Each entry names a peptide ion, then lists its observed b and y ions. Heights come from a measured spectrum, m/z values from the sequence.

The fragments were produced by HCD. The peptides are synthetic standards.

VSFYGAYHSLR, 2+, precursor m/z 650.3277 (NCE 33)
175.119 20 y1
187.108 14 b2
288.203 3 y2
334.176 6 b3
338.182 4 y5(2+)
373.701 2 y6(2+)
375.235 13 y3
402.212 16 y7(2+)
483.743 35 y8(2+)
512.294 21 y4
557.277 20 y9(2+)
600.793 18 y10(2+)
675.357 24 y5
746.394 15 y6
803.416 100 y7
925.420 1 b8
966.479 58 y8
1113.548 21 y9
1200.580 15 y10

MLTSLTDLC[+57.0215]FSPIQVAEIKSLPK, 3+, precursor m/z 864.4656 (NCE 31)
147.113 12 y1
244.166 96 y2
245.132 83 b2
346.180 39 b3
357.250 12 y3
433.212 15 b4
444.282 26 y4
492.808 5 y9(2+)
546.296 7 b5
556.837 5 y10(2+)
572.377 31 y5
647.343 7 b6
661.906 48 y12(2+)
685.461 21 y6
705.422 33 y13(2+)
762.370 10 b7
778.956 21 y14(2+)
814.503 23 y7
858.971 31 y15(2+)
875.454 6 b8
885.540 71 y8
915.513 22 y16(2+)
973.027 26 y17(2+)
984.609 42 y9
1023.551 42 y18(2+)
1080.093 11 y19(2+)
1112.667 44 y10
1123.609 15 y20(2+)
1174.133 20 y21(2+)
1174.616 22 b21(2+)
1225.751 10 y11
1230.675 4 y22(2+)
1322.804 100 y12
1409.836 50 y13
1556.905 24 y14
1716.935 14 y15
1830.019 3 y16

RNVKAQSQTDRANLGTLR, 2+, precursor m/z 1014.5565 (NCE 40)
175.119 47 y1
271.151 10 b2
288.203 9 y2
370.220 16 b3
446.272 11 y4
498.315 14 b4
559.356 10 y5
564.791 5 b10(2+)
569.352 11 b5
642.842 5 b11(2+)
666.355 3 y12(2+)
673.399 6 y6
697.410 12 b6
735.382 5 b13(2+)
744.436 45 y7
784.442 9 b7
870.959 8 b16(2+)
900.537 34 y8
912.501 7 b8
927.501 41 b17(2+)
936.506 100 y17(2+)
1013.549 6 b9
1128.576 71 b10